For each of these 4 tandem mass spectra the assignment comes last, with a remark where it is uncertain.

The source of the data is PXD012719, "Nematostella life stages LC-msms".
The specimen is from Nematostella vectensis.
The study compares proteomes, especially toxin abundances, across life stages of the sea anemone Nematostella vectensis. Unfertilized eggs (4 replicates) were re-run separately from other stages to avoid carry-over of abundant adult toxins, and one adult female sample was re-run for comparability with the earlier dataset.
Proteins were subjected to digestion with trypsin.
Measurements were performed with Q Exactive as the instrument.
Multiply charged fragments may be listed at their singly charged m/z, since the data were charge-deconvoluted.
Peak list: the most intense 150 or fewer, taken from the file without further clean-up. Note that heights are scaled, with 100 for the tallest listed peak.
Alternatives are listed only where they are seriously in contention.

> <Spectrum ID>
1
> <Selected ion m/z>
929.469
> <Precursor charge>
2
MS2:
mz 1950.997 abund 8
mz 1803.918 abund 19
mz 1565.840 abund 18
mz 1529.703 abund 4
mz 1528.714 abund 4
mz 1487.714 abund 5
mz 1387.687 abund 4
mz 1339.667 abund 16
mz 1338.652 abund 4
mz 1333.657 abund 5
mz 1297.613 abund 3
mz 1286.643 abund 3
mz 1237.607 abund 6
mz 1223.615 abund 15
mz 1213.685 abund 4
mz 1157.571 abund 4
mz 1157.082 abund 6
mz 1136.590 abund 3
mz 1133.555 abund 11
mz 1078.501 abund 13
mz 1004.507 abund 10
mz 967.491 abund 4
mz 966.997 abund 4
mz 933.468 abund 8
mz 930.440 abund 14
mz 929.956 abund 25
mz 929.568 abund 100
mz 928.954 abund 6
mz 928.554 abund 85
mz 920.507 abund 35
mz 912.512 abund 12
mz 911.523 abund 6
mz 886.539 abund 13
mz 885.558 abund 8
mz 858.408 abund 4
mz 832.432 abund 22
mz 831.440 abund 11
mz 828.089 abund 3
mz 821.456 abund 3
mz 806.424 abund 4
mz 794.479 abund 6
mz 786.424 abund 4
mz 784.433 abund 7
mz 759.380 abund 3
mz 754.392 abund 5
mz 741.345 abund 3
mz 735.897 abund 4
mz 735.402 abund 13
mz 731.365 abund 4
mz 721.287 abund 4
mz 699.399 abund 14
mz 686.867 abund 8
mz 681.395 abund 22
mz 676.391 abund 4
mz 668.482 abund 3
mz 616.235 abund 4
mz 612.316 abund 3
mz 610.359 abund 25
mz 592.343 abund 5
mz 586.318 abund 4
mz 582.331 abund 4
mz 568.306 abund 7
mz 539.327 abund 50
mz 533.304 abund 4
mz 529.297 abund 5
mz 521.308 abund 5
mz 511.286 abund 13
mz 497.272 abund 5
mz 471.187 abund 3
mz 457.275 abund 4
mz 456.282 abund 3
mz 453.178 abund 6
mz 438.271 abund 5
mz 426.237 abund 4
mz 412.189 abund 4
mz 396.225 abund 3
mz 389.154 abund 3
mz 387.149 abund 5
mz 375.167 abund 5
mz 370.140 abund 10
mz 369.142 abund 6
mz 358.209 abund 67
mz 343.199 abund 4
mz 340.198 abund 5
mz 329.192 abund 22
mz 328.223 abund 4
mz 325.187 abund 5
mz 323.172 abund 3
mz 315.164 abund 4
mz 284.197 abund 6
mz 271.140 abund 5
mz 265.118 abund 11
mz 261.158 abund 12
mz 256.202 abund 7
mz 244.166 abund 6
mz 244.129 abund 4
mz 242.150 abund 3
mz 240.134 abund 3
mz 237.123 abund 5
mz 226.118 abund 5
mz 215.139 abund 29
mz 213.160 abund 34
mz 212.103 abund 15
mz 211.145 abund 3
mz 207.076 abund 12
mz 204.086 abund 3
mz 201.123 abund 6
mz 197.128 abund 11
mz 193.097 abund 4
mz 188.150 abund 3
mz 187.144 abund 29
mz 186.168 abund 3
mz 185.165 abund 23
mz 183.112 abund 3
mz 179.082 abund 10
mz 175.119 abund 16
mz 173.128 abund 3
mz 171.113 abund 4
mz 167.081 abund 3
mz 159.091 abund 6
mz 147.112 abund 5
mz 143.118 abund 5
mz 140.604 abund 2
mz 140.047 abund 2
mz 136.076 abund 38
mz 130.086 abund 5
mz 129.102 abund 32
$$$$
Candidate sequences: {"TYFLSLEATNNAGLTSR": "90%"}
Interpreted peaks:
* 136.076 = Y immonium
* 175.119 = y1
* 237.123 = a2
* 265.118 = b2
* 412.189 = b3
* 533.304 = y5
* 832.432 = y8
* 933.468 = y9
* 1004.507 = y10
* 1133.555 = y11
* 1333.657 = y13

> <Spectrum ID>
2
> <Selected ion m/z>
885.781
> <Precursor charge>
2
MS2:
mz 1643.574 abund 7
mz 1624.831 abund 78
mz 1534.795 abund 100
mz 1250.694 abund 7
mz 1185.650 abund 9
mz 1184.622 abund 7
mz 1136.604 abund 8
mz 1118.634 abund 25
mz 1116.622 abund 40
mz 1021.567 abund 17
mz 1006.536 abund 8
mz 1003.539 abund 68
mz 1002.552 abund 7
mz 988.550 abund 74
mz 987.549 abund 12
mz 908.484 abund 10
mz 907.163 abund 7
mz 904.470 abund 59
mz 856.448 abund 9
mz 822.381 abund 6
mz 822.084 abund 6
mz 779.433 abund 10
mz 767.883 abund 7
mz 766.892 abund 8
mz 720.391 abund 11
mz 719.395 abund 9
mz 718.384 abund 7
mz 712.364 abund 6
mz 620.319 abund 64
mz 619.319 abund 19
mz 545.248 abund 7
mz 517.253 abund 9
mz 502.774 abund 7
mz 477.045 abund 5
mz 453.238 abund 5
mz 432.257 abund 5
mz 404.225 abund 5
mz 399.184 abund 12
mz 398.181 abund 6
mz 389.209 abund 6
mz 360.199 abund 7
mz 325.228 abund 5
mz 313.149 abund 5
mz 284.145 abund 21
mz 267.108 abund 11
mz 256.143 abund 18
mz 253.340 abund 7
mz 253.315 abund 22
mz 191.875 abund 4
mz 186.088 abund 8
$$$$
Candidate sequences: unidentified

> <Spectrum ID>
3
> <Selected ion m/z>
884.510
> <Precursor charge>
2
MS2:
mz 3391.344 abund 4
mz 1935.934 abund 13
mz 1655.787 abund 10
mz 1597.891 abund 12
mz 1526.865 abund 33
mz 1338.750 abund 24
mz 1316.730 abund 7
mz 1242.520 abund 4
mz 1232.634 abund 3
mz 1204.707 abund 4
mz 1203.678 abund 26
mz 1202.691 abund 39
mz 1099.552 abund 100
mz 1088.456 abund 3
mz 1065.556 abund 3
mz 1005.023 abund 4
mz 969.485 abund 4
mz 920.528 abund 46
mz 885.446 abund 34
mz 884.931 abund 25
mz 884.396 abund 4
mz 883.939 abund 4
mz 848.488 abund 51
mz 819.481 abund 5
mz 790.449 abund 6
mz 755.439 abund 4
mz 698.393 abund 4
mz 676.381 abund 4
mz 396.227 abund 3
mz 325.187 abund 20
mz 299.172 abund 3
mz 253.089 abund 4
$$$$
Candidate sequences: unknown

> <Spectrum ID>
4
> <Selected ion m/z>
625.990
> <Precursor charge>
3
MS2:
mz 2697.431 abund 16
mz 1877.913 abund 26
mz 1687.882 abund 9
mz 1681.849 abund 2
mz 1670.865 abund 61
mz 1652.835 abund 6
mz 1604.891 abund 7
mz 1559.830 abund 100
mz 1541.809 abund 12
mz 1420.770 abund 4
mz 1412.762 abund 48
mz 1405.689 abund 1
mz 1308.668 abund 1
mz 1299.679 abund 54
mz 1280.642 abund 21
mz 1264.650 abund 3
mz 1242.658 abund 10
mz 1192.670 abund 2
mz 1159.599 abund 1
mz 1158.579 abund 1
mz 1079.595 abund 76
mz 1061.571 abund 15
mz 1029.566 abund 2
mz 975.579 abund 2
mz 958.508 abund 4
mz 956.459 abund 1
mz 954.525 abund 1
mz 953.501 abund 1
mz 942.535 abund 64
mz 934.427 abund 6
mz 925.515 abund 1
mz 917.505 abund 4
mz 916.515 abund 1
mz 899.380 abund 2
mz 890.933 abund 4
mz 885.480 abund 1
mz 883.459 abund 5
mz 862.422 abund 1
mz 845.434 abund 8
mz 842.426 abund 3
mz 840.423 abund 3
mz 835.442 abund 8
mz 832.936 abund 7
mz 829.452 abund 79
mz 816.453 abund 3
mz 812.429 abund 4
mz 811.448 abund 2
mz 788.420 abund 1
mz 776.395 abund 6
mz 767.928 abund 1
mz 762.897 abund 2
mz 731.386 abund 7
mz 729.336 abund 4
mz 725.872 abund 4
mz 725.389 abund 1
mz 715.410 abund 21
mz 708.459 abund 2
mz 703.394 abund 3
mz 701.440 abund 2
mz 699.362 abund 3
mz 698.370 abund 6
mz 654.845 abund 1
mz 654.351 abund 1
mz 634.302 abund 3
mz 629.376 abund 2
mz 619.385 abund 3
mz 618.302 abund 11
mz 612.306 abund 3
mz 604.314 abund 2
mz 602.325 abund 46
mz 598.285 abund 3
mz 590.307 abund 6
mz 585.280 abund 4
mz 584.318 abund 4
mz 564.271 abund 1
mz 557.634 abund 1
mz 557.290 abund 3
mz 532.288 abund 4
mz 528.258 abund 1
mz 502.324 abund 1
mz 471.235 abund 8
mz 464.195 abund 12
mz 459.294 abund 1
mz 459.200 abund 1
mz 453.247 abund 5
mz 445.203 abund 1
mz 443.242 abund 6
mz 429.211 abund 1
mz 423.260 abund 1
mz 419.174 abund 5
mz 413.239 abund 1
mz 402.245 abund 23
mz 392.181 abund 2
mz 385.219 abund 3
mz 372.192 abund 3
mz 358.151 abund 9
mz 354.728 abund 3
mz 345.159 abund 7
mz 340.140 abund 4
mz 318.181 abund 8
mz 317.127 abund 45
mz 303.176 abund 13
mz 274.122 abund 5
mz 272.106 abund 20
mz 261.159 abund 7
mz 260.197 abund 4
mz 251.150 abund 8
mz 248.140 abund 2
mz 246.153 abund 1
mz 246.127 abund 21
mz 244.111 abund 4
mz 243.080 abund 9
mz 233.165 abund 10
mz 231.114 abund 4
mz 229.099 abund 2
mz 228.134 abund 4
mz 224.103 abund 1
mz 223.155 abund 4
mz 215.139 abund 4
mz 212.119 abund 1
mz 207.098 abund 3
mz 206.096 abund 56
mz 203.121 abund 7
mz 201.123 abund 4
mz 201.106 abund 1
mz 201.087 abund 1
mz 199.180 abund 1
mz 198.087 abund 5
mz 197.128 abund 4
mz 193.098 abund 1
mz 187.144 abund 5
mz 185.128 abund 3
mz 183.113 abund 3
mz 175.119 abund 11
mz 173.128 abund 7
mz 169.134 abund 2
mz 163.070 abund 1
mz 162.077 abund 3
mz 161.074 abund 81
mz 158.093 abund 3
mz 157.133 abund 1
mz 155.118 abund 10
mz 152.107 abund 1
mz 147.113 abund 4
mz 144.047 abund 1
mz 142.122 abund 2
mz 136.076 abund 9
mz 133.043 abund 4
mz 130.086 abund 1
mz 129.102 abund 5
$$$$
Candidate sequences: unassigned